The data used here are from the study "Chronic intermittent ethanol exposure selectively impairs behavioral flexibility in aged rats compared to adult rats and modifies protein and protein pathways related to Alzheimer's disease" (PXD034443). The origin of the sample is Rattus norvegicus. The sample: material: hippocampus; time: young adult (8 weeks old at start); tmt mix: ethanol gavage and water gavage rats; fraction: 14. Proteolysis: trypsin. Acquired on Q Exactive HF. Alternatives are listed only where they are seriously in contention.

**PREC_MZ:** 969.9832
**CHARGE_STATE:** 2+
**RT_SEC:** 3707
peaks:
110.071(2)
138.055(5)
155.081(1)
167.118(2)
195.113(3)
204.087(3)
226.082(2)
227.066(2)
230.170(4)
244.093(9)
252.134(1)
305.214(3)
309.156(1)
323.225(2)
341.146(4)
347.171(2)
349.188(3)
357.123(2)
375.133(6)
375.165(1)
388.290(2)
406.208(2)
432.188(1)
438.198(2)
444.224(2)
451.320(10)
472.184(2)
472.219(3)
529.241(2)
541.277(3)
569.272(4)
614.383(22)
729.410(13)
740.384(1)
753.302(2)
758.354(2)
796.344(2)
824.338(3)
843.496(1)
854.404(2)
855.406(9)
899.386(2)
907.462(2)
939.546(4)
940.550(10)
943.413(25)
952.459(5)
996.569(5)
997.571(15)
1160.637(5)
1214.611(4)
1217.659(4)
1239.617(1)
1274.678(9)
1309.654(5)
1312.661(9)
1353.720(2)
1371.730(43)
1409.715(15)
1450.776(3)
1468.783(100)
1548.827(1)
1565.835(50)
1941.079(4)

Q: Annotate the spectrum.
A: 451.320: y1 | 614.383: y2 | 729.410: y3 | 939.546: y5 | 996.569: y6 | 244.093: b2 | 375.133: b3 | 472.184: b4 | 226.082: b2-H2O | 227.066: b2-NH3 | 357.123: b3-H2O | 252.134: internal-PPG | 309.156: internal-PPGG | 349.188: internal-PPPG | 375.165: internal-PGGY | 406.208: internal-PPPGG | 432.188: internal-PGGYG | 472.219: internal-PPGGY | 529.241: internal-PPGGYG | 569.272: internal-PPPGGY | 305.214: tag ion

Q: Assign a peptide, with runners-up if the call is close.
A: QDMPPPGGYGPIDYK[+304.2071]
Probability correct: 99%

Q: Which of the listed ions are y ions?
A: y1, y2, y3, y5 and y6.

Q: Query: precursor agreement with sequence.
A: The expected m/z is 969.9832, making the error 0.0 ppm.

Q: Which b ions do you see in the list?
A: b2, b3 and b4.